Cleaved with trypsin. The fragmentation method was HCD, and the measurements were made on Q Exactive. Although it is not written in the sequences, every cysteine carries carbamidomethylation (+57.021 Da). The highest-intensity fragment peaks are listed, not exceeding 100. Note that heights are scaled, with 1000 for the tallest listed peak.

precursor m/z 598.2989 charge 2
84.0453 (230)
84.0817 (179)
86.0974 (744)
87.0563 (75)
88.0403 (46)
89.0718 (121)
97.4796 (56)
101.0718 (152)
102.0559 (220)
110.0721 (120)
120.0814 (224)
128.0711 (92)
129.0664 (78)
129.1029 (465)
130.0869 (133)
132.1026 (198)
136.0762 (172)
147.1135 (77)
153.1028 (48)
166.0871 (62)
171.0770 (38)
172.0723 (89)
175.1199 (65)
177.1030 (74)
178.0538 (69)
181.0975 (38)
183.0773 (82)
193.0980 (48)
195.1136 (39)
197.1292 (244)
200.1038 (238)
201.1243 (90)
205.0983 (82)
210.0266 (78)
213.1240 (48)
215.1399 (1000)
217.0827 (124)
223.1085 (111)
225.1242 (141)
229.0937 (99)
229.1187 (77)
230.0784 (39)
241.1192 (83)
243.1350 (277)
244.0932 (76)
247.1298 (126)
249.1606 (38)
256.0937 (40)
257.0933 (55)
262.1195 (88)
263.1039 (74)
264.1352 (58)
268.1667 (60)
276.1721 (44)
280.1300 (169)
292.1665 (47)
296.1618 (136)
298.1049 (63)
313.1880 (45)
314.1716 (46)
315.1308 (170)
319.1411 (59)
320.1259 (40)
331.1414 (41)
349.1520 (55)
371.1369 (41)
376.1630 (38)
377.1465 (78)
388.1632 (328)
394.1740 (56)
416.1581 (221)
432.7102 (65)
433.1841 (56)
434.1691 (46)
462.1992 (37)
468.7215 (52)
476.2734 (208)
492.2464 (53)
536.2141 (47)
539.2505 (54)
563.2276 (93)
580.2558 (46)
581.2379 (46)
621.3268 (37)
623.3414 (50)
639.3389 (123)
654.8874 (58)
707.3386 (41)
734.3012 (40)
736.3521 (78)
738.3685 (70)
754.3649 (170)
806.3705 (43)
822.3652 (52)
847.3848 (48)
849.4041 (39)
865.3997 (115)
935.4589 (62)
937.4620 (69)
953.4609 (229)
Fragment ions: 132.10 y1+ +L, 247.13 y2+ +D, 476.27 y4+ +KT, 639.34 y5+ +Y, 754.36 y6+ +D, 953.46 y8+ +AQ, 243.14 b2+ +EI, 314.17 b3+ +A, 229.12 y2-H2O+, 621.33 y5-H2O+, 736.35 y6-H2O+, 865.40 y7-NH3+, 432.71 y7-H2O++, 935.46 y8-H2O+, 468.72 y8-NH3++, 225.12 b2-H2O+, 296.16 b3-H2O+, 539.25 b5-H2O+, 102.06 a1+, 215.14 a2+, 313.19 internal-IAQ, 315.13 internal-AQD, 84.05 imm(E-H2O), 84.08 imm(K-NH3), 86.10 imm(L/I), 88.04 imm(D), 101.07 imm(Q), 136.08 imm(Y)
ID: EIAQDYKTDL - 99%
Mods: none
Calculated mass: 1194.5768 Da
Intensity explained: 46%
Backbone bonds with an ion: 7 of 9
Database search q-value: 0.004
Precursor neutral mass: 1194.583 Da